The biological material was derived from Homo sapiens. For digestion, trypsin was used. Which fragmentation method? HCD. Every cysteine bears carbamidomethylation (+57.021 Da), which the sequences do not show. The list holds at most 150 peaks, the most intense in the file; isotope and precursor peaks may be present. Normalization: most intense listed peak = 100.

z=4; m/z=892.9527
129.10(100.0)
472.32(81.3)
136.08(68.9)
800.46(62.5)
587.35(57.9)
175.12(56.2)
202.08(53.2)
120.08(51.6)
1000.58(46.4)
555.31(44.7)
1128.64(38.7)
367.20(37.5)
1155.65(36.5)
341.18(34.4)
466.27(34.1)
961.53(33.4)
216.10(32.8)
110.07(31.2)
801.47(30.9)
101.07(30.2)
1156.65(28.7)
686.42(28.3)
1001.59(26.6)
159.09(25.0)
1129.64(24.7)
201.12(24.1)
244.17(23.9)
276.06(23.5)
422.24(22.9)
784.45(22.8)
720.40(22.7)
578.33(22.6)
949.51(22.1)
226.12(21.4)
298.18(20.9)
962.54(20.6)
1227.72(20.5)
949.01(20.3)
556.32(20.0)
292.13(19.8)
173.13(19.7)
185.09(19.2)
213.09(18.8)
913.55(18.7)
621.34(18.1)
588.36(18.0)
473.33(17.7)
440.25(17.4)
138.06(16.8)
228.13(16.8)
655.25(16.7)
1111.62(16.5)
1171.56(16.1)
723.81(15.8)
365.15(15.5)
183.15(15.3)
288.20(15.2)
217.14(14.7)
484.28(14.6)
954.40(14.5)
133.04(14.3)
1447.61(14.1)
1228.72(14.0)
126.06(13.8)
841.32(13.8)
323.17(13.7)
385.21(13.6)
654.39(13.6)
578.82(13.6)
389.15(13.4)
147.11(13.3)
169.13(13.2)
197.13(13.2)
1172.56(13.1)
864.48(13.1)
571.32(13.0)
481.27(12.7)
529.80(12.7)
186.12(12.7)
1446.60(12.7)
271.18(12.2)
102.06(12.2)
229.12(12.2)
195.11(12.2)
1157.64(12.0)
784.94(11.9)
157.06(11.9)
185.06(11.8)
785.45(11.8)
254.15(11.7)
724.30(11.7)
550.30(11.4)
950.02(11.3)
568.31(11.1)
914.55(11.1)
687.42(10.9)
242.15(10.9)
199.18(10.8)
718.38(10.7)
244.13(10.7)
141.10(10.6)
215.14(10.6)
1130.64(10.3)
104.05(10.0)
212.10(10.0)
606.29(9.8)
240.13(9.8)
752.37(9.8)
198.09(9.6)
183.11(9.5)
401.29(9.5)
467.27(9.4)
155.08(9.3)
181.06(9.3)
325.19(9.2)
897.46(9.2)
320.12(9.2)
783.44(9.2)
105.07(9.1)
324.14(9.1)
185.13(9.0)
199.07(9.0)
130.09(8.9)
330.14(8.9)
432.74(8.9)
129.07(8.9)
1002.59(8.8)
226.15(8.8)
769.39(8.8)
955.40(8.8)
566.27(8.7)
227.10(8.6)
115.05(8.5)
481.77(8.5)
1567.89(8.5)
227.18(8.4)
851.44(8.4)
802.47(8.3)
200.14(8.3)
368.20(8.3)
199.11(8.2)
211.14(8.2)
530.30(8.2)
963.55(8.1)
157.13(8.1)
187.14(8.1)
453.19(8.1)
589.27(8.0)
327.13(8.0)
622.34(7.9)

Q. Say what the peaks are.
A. 472.32 y(4), 136.08 Y immonium, 800.46 y(7), 587.35 y(5), 175.12 y(1), 202.08 b(2), 1000.58 y(9), 1128.64 y(10), 341.18 internal PDK, 110.07 H immonium, 801.47 y(7) 13C, 101.07 Q immonium, 686.42 y(6), 1001.59 y(9) 13C, 159.09 W immonium, 1129.64 y(10) 13C, 784.45 y(14)++, 949.51 y(17)++ 13C, 1227.72 y(11), 949.01 y(17)++, 913.55 y(8), 588.36 y(5) 13C, 473.33 y(4) 13C, 440.25 internal PDKV, 1111.62 y(10)-NH3, 1171.56 b(9), 723.81 b(11)++, 365.15 b(3), 288.20 y(2), 133.04 C(cam) immonium, 1447.61 b(11) 13C, 1228.72 y(11) 13C, 389.15 internal LCD, 1172.56 b(9) 13C, 1446.60 b(11), 271.18 y(2)-NH3, 102.06 E immonium, 784.94 y(14)++ 13C, 185.06 b(2)-NH3, 785.45 y(14)++ 13C2, 950.02 y(17)++ 13C2, 568.31 internal PDKVQ, 914.55 y(8) 13C, 687.42 y(6) 13C, 1130.64 y(10) 13C2, 606.29 b(5), 401.29 y(3), 783.44 y(7)-NH3, 330.14 internal SQN, 1002.59 y(9) 13C2, 566.27 internal LWHE, 1567.89 y(14), 802.47 y(7) 13C2, 453.19 internal WHE, 589.27 b(5)-NH3, 327.13 internal NPD

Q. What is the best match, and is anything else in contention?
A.
  SNYQLWHELCDLISQNPDKVQSLNVDAIIR - 99%

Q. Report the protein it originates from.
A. Pre-mRNA-splicing factor SYF1 (XAB2, Q9HCS7), residues 216 to 245.

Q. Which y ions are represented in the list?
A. y1, y2, y3, y4, y5, y6, y7, y8, y9, y10, y11, y14 and y17.